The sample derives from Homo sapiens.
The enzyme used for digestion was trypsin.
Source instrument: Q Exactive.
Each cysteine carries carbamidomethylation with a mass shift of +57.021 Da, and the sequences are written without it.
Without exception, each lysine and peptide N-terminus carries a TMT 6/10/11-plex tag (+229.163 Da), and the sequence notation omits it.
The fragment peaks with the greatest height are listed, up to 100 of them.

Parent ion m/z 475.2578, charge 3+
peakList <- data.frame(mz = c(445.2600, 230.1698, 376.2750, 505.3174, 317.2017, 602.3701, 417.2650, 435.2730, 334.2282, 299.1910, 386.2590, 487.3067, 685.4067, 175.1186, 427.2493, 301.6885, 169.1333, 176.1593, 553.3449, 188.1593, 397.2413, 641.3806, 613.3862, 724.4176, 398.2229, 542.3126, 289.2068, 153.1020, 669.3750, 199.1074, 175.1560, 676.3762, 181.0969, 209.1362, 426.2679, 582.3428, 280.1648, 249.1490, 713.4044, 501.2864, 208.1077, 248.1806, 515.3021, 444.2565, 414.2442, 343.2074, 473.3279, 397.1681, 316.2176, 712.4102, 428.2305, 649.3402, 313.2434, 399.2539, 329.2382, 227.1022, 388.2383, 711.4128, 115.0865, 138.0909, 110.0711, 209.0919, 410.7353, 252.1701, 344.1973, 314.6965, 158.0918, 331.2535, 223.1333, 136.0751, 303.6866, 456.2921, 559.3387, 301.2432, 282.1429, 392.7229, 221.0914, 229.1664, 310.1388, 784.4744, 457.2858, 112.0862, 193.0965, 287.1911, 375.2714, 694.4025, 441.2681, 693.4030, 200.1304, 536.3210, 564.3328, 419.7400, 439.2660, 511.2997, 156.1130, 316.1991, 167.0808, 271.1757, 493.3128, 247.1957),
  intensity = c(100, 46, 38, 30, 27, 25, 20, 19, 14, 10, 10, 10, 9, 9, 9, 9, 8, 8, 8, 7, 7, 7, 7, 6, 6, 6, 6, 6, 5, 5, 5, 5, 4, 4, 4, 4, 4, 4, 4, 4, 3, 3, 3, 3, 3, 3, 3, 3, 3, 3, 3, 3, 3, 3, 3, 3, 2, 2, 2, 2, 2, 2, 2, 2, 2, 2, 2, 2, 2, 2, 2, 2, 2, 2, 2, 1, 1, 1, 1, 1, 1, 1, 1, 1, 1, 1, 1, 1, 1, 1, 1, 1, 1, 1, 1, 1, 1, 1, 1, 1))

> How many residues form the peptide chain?
8 residues in total.

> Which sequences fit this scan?
SQPVT(+79.97)PEK (99%)

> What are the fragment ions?
y1 376.2750; y2 505.3174; y3 602.3701; y3++ 301.6885; b1 317.2017; b2 445.2600; b3 542.3126; b4 641.3806; y2-H2O 487.3067; y4-H3PO4 685.4067; y4-H3PO4++ 343.2074; y5-H3PO4 784.4744; y6-H3PO4++ 441.2681; b2-H2O 427.2493; b2-NH3 428.2305; b5-H3PO4 724.4176; a1 289.2068; a2 417.2650; a4 613.3862; int(PE-CO) 199.1074; int(PE-H2O) 209.0919; int(PE) 227.1022; tag ion 230.1698